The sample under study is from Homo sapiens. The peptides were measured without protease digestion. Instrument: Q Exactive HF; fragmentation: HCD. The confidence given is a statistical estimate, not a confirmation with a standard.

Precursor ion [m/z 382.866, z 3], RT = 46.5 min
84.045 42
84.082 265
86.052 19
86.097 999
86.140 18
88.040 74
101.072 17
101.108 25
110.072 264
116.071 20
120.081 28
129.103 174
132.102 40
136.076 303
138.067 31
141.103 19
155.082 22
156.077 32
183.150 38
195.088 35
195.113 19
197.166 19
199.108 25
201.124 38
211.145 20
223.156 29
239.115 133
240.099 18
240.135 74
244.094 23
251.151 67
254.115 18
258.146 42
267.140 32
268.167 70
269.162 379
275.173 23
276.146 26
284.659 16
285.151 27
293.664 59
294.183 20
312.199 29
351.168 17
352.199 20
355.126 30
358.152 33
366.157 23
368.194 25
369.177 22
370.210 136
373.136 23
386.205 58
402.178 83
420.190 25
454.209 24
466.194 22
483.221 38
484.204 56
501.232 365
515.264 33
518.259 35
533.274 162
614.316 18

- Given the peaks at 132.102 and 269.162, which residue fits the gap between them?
  Gap 137.060: histidine (H), residue mass 137.059.

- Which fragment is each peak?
  86.097 -> immonium L/I, 269.162 -> y2, 501.232 -> b4, 136.076 -> immonium Y, 84.082 -> immonium K-NH3, 110.072 -> immonium H, 533.274 -> y4, 370.210 -> y3, 239.115 -> int. TH, 402.178 -> int. YTH, 240.135 -> b2-H2O, 88.040 -> immonium D, 251.151 -> y2-H2O, 386.205 -> b3, 484.204 -> b4-NH3, 84.045 -> immonium E-H2O, 258.146 -> b2, 132.102 -> y1, 483.221 -> b4-H2O, 515.264 -> y4-H2O, 267.140 -> y4++, 355.126 -> int. EQD-H2O, 368.194 -> b3-H2O, 101.108 -> a1, 373.136 -> int. EQD, 244.094 -> int. QD, 369.177 -> b3-NH3, 352.199 -> y3-H2O, 614.316 -> b5, 101.072 -> immonium Q

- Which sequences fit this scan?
  KEQDIYTHL
ID confidence: very strong

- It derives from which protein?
  CDK5 regulatory subunit-associated protein 2 (CDK5RAP2, Q96SN8), residues 559 to 567.

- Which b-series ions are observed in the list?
  b2, b3, b4 and b5.